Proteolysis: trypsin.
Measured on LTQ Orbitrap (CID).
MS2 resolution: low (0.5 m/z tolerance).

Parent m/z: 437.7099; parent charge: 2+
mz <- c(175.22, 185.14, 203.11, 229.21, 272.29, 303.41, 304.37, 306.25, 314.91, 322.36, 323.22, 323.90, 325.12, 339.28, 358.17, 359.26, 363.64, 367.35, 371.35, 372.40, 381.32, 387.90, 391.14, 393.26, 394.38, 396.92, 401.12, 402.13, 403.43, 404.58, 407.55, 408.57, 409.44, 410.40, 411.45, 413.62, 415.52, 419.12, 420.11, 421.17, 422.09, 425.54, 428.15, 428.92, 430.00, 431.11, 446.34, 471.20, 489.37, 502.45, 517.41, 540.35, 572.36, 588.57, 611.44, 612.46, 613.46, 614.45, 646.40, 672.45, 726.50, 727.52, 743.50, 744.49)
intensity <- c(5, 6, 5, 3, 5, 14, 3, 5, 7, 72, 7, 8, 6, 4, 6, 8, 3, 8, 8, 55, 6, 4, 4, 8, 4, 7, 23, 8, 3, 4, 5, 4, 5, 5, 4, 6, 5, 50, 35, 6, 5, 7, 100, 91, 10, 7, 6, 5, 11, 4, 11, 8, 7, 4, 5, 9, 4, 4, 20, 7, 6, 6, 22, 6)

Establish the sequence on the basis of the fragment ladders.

For precursor m/z 437.7099 and charge 2+: neutral mass 873.405 Da.

y ions: C-terminus first, starting mass water plus a proton (19.018):
y1 175.22: +156.20 = R
y2 272.29: +97.07 = P
y3 359.26: +86.97 = S
y4 446.34: +87.08 = S
y5 517.41: +71.07 = A
y6 646.40: +128.99 = E
y7 743.50: +97.10 = P
Spacing between the final y ion and MH+: 130.91 = M

From the N-terminus, the b series, with one proton (1.007) as its origin:
b2 229.21: +228.20 = perhaps D + L/I, or E + V, or M + P, or N + N (order unknown)
b3 358.17: +128.96 = E

The peptide assignment is MPEASSPR, for which the calculated mass is 873.401 Da.

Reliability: high
Ion assignments: 372.40 y7^2 | 743.50 y7 | 646.40 y6 | 517.41 y5 | 323.90 y6^2 | 359.26 y3 | 744.49 y7+i | 446.34 y4 | 358.17 b3 | 272.29 y2 | 175.22 y1 | 229.21 b2